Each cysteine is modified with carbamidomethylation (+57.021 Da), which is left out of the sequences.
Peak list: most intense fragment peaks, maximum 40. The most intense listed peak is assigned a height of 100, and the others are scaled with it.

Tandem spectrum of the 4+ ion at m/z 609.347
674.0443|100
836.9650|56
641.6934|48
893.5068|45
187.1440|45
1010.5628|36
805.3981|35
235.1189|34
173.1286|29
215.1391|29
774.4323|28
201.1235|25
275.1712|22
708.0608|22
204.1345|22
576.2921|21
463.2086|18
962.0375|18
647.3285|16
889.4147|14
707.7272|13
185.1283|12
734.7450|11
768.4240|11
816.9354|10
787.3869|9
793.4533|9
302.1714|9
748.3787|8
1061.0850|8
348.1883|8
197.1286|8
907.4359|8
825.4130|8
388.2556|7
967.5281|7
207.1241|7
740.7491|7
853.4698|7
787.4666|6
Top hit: ITVTPHISALTLREDSIAQIAGK
Probability correct: 0.99
Modifications: none; Chemical formula: C107H184N30O34; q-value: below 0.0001; Organism: Cupriavidus necator
Ions assigned:
173.1286	int TV-CO
187.1440	a2
197.1286	b2-H2O
201.1235	int TV
204.1345	y2
207.1241	int PH-CO
215.1391	b2
235.1189	int PH
275.1712	y3
302.1714	int TVT
388.2556	y4
641.6934	y18+++
674.0443	y19+++
707.7272	y20+++
708.0608	y20+++ iso1
740.7491	y21+++
774.4323	y22+++
787.4666	y8
793.4533	y15++
836.9650	y16++
893.5068	y17++
962.0375	y18++
1010.5628	y19++
1061.0850	y20++
Probably co-isolated: IAYVTGGMGGIGTAICQR (3+, m/z 608.97): b2 185.1283, y3 463.2086, y4 576.2921, y5 647.3285, y6 748.3787, y7 805.3981, b10 907.4359

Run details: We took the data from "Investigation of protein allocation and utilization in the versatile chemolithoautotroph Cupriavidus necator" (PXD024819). Sample organism: Cupriavidus necator H16. Bead-beating lysis in urea/TEAB, DTT reduction, chloroacetamide alkylation, Lys-C and trypsin digestion, SPE cleanup; nanoLC C18 (50 cm) 90 min gradient on Q Exactive HF, data-dependent top-8 acquisition, label-free. Experimental condition: strain: H16 (DSM 428); genome: GCA_000009285.2; material: whole cells; setting: chemostat steady state; medium: minimal medium, ammonium limitation (fructose carbon source); dilution rate: 0.20 per hour. The proteins were cleaved with trypsin. The peptide ions were fragmented by HCD; the mass spectrometer was Q Exactive HF.